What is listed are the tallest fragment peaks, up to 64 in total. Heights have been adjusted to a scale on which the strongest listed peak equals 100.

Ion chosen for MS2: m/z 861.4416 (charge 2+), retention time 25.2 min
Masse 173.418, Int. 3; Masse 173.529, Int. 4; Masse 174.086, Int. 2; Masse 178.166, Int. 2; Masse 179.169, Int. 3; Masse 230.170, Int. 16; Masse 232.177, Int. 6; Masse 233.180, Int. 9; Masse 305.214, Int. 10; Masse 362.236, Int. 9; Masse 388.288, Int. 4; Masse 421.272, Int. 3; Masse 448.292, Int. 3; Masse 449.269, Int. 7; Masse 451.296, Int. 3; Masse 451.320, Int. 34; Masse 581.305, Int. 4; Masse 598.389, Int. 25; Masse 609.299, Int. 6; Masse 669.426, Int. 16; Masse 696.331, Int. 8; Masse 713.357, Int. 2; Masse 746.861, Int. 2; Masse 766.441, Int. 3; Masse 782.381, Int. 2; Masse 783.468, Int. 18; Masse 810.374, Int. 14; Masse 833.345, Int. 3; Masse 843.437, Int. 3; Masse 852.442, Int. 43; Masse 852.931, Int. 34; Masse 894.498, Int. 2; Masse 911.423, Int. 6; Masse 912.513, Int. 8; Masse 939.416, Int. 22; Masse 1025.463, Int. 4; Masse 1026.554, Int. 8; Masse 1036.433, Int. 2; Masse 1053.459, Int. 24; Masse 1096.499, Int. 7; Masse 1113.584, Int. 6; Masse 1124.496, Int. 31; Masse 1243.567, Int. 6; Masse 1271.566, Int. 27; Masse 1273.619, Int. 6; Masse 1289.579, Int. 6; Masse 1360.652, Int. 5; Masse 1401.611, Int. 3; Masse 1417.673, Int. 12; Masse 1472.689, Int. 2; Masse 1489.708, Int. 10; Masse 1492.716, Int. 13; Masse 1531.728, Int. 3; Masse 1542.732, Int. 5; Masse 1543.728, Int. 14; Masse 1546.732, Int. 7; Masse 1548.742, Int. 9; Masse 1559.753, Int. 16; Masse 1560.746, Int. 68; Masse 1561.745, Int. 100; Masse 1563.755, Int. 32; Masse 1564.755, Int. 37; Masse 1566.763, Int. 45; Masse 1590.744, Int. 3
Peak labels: 451.320 [y1 +K[TMTpro]], 598.389 [y2 +F], 669.426 [y3 +A], 783.468 [y4 +N], 912.513 [y5 +E], 1026.554 [y6 +N], 1113.584 [y7 +S], 1273.619 [y8 +C[Carbamidomethyl]], 1360.652 [y9 +S], 362.236 [b1 +[TMTpro]-G], 449.269 [b2 +S], 609.299 [b3 +C[Carbamidomethyl]], 696.331 [b4 +S], 810.374 [b5 +N], 939.416 [b6 +E], 1053.459 [b7 +N], 1124.496 [b8 +A], 1271.566 [b9 +F], 766.441 [y4-17], 894.498 [y5-18], 1036.433 [b7-17], 421.272 [a2], 581.305 [a3], 782.381 [a5], 911.423 [a6], 1025.463 [a7], 1096.499 [a8], 1243.567 [a9], 852.442 [precursor-18^2], 852.931 [precursor-17^2], 305.214 [intact tag]
Rank 1: [TMTpro]-GSC[Carbamidomethyl]SNENAFK[TMTpro]
Certainty: almost certain
Modified residues: a TMTpro tag on the N-terminus, carbamidomethylation on C3 and a TMTpro tag on K10
Error: -0.8 ppm
Bond coverage: 9 of 9
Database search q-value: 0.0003
Source protein: 4-aminobutyrate aminotransferase, mitochondrial (Abat, P61922)
Location: 164-173
Residues the ladder does not order: none

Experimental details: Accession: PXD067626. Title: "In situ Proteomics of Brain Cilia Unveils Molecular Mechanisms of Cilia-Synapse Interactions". Taxon: Mus musculus. Recorded for this sample: extract: streptavidin-enriched biotinylated proteins; fraction: fraction 5. Digestion of the proteins employed trypsin. Fragmentation used: HCD.